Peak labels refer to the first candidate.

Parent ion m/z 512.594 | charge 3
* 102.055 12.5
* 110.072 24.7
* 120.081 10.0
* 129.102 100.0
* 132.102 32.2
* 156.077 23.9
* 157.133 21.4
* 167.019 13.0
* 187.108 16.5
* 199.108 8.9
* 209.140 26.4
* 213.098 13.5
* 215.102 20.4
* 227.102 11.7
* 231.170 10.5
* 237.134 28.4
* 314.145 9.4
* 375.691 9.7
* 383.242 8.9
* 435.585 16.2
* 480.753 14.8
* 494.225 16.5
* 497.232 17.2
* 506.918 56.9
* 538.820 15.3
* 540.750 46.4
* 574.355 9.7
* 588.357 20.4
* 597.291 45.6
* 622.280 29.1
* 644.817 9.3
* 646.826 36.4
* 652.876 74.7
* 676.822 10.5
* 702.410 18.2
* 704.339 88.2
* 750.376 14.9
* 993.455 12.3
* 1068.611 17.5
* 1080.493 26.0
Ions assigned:
494.225: y4
622.280: y5
750.376: y6
375.691: y6++
993.455: y9
497.232: y9++
1080.493: y10
540.750: y10++
597.291: y11++
646.826: y12++
704.339: y13++
227.102: b2-NH3
506.918: p-NH3+++
187.108: internal DV-CO
215.102: internal DV
102.055: imm E
Best match: KDVLSGGEKQRMGM, probability 0.99
Explained intensity: 46%; Bonds covered: 8 of 13; From protein: ATP-binding cassette sub-family D member 2 (ABCD2, Q9UBJ2); Protein positions: 606-619; Protein's organism: Homo sapiens; Precursor neutral mass: 1534.760 Da; Specificity: one end was not made by the enzyme

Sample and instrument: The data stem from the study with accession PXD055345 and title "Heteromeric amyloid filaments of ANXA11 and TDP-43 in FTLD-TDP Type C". The sample was prepared from Homo sapiens. Sample conditions: material: prefrontal cortex, sarkosyl-insoluble filament extract; clinical group: FTLD-TDP type C; extract: sarkosyl-insoluble, chymotrypsin digest; fraction: 2. Digested with chymotrypsin. Setup: Q Exactive Plus, HCD.